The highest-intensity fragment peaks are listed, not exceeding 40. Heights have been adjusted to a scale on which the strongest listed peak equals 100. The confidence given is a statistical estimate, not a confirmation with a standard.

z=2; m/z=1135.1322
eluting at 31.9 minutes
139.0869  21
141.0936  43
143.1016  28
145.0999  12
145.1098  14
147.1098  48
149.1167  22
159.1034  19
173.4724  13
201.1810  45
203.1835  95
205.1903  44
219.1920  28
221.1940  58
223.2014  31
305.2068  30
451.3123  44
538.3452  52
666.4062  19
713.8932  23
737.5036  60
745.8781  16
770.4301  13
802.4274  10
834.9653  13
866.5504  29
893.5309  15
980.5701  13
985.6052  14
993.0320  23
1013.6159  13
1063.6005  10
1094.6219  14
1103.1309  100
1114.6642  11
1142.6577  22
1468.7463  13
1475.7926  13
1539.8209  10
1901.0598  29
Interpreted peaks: 451.31 = y1 | 538.35 = y2 | 666.41 = y3 | 893.53 = y5 | 980.57 = y6 | 737.50 = b1 | 866.55 = b2 | 1013.62 = b3 | 1142.66 = b4 | 745.88 = b7^2+ | 802.43 = b8^2+ | 1063.60 = y7-CH4SO | 1468.75 = y10-CH4SO | 985.61 = a3 | 1114.66 = a4 | 1103.13 = parent-CH4SO^2+
Candidates, best first:
1. [iTRAQ8plex]-K[iTRAQ8plex]EFEM[Oxidation]SNLQSK[iTRAQ8plex]	almost certain, 99%
Chemical formula: C78[13C]21H165N24[15N]3O30S; Monoisotopic mass: 2268.2552 Da; Mass error: -2.4 ppm; Explained intensity: 39%; Precursor neutral mass: 2268.250 Da; Order taken from the database: none

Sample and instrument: Sample origin: Sus scrofa domesticus. Sample conditions: run type: fraction series; strain: Duroc x Landrace x Large White crossbred; material: longissimus dorsi skeletal muscle; multiplexed diets: control (1.31% lysine), lysine deficiency (0.83% lysine), lysine rescue, pooled reference; fraction: 10. The proteins had been digested by trypsin. How were the spectra acquired? On Orbitrap Fusion, using HCD.